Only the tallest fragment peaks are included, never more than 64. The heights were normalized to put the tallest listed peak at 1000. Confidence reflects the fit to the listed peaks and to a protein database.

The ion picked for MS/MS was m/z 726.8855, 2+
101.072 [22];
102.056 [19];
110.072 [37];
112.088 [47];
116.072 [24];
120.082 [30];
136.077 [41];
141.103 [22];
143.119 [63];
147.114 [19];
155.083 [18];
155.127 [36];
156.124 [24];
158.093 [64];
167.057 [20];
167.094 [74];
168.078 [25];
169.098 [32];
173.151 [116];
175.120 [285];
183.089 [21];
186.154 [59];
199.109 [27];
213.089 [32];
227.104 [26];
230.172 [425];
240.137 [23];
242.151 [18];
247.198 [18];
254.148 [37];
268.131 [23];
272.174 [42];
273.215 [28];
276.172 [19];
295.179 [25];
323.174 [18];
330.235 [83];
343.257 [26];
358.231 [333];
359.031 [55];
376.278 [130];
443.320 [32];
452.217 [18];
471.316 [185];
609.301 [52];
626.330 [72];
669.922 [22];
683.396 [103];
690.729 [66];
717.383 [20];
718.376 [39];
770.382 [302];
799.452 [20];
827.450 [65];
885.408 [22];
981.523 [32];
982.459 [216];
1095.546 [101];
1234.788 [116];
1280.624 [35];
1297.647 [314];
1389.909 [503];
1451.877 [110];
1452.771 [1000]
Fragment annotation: 175.12 is y_1+, 626.33 is y_6+, 770.38 is y_8+, 885.41 is y_9+, 982.46 is y_10+, 1095.55 is y_11+, 358.23 is b_1+, 471.32 is b_2+, 683.40 is b_4+, 827.45 is b_6+, 981.52 is b_8+, 158.09 is y_1-NH3+, 609.30 is y_6-NH3+, 330.24 is a_1+, 443.32 is a_2+, 799.45 is a_6+, 718.38 is parent-NH3++, 1452.77 is parent+, 323.17 is PGPA internal, 452.22 is PGPAE internal, 101.07 is Q immonium, 102.06 is E immonium, 112.09 is R-NH3 immonium, 230.17 is cleaved tag
Peptide: (tmt)-QLPDGSPGPAER
ID confidence: 99%
Molecular formula: C59[13C]4H102N17[15N]O21
Calculated mass: 1451.7571 Da
Cleavages seen: 7 of 11
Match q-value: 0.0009
Source protein: Aldose 1-epimerase (galM, Q0K7T1)
Protein positions: 191-202
Protein's organism: Cupriavidus necator
Precursor neutral mass: 1451.756 Da

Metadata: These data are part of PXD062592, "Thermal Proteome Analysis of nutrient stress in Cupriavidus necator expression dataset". The sample was obtained from Cupriavidus necator H16. Experimental condition: strain: H16; material: cells. The sample was digested using trypsin. The instrument in this experiment was Q Exactive. Charge deconvolution was applied to those fragments whose charge was readable.